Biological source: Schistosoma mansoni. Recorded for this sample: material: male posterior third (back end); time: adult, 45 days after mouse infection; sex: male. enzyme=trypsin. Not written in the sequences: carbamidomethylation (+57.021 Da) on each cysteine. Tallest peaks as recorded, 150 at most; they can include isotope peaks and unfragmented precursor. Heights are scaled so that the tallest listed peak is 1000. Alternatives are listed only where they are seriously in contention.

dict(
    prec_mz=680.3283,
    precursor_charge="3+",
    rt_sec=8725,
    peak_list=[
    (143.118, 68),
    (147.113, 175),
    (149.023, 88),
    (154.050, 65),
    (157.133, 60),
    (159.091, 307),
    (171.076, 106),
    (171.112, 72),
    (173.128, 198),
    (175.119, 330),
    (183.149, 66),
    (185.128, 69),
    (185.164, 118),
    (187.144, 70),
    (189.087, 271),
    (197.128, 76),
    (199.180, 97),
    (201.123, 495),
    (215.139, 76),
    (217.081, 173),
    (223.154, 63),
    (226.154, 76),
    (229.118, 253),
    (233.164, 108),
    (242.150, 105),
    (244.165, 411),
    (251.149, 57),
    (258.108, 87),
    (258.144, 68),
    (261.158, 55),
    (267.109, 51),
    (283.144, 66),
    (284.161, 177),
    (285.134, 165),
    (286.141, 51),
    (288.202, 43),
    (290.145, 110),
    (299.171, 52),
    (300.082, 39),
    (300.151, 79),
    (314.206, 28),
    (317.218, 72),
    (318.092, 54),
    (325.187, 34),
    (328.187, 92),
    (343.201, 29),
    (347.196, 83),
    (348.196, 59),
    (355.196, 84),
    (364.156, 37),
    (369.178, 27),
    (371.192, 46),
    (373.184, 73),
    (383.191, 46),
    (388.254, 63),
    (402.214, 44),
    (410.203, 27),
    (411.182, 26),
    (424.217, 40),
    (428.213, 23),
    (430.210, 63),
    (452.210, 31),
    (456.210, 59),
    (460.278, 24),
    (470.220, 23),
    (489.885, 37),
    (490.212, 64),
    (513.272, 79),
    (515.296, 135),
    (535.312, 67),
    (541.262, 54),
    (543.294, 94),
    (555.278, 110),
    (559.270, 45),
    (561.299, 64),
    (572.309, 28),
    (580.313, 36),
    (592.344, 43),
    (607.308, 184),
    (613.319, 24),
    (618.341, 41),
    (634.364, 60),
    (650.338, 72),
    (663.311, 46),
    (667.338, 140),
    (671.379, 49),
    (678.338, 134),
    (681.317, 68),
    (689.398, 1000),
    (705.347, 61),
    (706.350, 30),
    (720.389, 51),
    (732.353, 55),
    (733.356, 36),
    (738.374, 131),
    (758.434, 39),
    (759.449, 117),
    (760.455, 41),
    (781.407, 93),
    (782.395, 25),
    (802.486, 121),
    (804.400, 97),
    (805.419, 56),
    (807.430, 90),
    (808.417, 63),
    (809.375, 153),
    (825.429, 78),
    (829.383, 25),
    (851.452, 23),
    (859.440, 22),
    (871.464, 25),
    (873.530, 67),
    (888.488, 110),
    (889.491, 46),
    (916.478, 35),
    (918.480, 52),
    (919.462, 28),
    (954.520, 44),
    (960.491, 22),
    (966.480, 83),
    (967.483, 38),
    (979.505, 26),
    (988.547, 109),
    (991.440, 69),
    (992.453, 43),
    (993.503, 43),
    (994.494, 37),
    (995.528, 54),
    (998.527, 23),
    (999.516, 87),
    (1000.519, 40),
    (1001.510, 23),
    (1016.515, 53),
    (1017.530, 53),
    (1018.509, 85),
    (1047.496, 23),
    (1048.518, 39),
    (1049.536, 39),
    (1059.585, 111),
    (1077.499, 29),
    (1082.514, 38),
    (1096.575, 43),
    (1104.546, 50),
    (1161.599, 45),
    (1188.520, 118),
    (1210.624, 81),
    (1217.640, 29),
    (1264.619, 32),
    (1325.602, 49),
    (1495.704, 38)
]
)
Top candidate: RGFPGYMYTDLASIYER
Est. probability: 90%
Chemical formula: C93H135N23O27S | Matched intensity: 11% | Bond coverage: 9 of 16 | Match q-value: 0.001 | From protein: Vacuolar proton pump subunit B (G4LWA8)
Assigned peaks: y1 (175.119); b5++ (258.144); y4 (580.313); a6 (650.338); y5 (667.338); b6 (678.338); y6 (738.374); b7 (809.375); y7 (851.452); y8 (966.480); y8 isotope (967.483); y9-H2O (1049.536); b10 (1188.520)